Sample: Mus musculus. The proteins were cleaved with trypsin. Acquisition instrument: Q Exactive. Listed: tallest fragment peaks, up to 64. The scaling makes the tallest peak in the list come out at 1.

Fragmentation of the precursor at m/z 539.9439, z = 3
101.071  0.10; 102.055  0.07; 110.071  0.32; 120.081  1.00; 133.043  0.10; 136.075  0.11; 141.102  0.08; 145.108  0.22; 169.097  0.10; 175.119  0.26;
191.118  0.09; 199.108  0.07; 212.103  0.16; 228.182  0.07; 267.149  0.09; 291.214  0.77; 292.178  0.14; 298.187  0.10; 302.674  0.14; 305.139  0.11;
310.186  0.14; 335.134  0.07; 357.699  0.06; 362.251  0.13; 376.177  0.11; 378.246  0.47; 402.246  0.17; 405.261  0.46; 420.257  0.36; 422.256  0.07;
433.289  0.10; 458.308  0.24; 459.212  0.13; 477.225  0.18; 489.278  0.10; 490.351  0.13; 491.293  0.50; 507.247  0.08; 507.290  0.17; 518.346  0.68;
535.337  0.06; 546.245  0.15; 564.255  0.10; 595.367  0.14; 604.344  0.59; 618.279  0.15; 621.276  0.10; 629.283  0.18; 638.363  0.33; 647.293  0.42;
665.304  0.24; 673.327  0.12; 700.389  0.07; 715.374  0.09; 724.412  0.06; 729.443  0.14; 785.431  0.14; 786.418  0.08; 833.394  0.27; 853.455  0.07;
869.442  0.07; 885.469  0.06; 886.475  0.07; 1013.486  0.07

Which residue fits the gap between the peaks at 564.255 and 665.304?
Observed 101.049, residue mass 101.048, matched to threonine (T).

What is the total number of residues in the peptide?
The peptide has 12 residues.

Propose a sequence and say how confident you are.
1. [+144.1021]-C[+57.0215]ATSTPAFFAEK[+144.1021] - confident

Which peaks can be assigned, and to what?
120.08 imm F | 291.21 y1 | 491.29 y3 | 647.29 b5-H2O | 420.26 y2 | 638.36 y4 | 833.39 b7 | 665.30 b5 | 145.11 intact tag | 477.23 b3 | 402.25 y2-H2O | 546.25 b4-H2O | 785.43 y5 | 459.21 b3-H2O | 305.14 b1 | 376.18 b2 | 564.26 b4 | 169.10 int(PA) | 133.04 imm C(cam) | 141.10 int(PA-CO) | 199.11 int(TP) | 102.06 imm E

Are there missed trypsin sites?
Missed sites: 0.

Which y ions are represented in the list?
y1, y2, y3, y4 and y5.

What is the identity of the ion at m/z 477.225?
The ion b3 gives the peak at m/z 477.225; it corresponds to the first 3 residues (CAT), charge 1+.